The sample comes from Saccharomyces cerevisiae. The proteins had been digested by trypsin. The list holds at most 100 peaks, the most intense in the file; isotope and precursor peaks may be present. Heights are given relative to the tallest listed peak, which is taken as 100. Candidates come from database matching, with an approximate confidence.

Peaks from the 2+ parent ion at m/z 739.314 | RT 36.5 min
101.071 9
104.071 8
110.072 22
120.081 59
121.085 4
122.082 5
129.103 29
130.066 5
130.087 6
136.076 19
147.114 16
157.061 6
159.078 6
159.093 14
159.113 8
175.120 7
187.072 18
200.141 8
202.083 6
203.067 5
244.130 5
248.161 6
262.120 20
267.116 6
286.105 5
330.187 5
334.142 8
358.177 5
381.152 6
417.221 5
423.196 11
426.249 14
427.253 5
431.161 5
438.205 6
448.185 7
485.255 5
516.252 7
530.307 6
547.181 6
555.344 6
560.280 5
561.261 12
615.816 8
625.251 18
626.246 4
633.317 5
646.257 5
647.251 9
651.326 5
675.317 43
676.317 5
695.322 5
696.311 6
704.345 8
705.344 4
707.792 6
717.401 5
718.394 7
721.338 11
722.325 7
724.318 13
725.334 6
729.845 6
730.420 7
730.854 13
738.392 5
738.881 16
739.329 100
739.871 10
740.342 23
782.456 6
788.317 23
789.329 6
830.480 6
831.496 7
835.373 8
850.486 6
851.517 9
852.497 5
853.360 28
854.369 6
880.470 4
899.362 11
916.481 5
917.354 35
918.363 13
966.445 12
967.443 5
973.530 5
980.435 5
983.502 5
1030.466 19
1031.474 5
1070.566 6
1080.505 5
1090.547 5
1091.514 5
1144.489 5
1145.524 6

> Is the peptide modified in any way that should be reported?
Yep: oxidation on M10.

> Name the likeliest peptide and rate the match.
GEFNIEYSDM(+15.99)EK
ID confidence: 99%

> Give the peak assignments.
* 147.11 = y(1)
* 423.20 = y(3)
* 625.25 = y(5)
* 788.32 = y(6)
* 917.35 = y(7)
* 1144.49 = y(9)
* 187.07 = b(2)
* 334.14 = b(3)
* 448.19 = b(4)
* 561.26 = b(5)
* 129.10 = y(1)-H2O
* 130.09 = y(1)-NH3
* 724.32 = y(6)-CH4SO
* 853.36 = y(7)-CH4SO
* 899.36 = y(7)-H2O
* 966.45 = y(8)-CH4SO
* 431.16 = b(4)-NH3
* 835.37 = b(7)-H2O
* 159.08 = a(2)
* 120.08 = imm F
* 136.08 = imm Y
* 121.09 = imm F 13C
* 854.37 = y(7)-CH4SO 13C
* 918.36 = y(7) 13C
* 967.44 = y(8)-CH4SO 13C

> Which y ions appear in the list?
y1, y3, y5, y6, y7 and y9.

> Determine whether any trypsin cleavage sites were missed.
None.

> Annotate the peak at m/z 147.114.
The signal at m/z 147.114 corresponds to y(1), namely the last residue (K), charge 1+.